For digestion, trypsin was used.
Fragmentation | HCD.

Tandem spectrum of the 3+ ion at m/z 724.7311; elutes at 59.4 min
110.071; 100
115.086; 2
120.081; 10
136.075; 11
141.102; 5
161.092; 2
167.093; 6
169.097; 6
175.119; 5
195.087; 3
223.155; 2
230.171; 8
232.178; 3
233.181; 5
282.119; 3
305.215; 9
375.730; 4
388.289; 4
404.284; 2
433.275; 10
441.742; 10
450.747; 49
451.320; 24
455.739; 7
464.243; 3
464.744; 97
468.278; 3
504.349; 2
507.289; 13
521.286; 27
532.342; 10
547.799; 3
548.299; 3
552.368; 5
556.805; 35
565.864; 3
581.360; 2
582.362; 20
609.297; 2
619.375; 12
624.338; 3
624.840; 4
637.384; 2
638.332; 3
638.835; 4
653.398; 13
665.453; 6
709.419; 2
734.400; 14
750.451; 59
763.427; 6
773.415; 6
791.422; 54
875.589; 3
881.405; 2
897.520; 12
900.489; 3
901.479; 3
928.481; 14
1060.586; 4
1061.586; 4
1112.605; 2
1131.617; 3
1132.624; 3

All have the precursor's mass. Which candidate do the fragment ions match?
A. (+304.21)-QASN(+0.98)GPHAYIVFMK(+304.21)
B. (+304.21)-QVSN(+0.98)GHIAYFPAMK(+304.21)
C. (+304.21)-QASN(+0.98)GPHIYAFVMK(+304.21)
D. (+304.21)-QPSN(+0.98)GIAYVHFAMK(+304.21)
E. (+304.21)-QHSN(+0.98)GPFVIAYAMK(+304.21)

Pick B, (+304.21)-QVSN(+0.98)GHIAYFPAMK(+304.21). Compare the matched b and y ions: 4 for A, 19 for B, 4 for C, 4 for D and 4 for E.

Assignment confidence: confident, 99%
Ions assigned:
110.071 → H immonium
464.744 → b_6++
750.451 → y_4
791.422 → b_5
556.805 → b_8++
521.286 → b_7++
451.320 → y_1
582.362 → y_2
734.400 → b_4
928.481 → b_6
653.398 → y_3
619.375 → b_3
897.520 → y_5
136.075 → Y immonium
532.342 → b_2
120.081 → F immonium
433.275 → b_1
305.215 → tag ion
455.739 → b_6-H2O++
169.097 → int. PA
763.427 → a_5
167.093 → int. GH-CO
773.415 → b_5-H2O
141.102 → int. PA-CO
375.730 → y_4++
1061.586 → y_6 isotope
1060.586 → y_6
638.835 → b_9++ isotope
548.299 → b_8-H2O++ isotope
547.799 → b_8-H2O++
1132.624 → y_7 isotope
900.489 → a_6
638.332 → b_9++
1131.617 → y_7
195.087 → int. GH
1112.605 → b_8
504.349 → a_2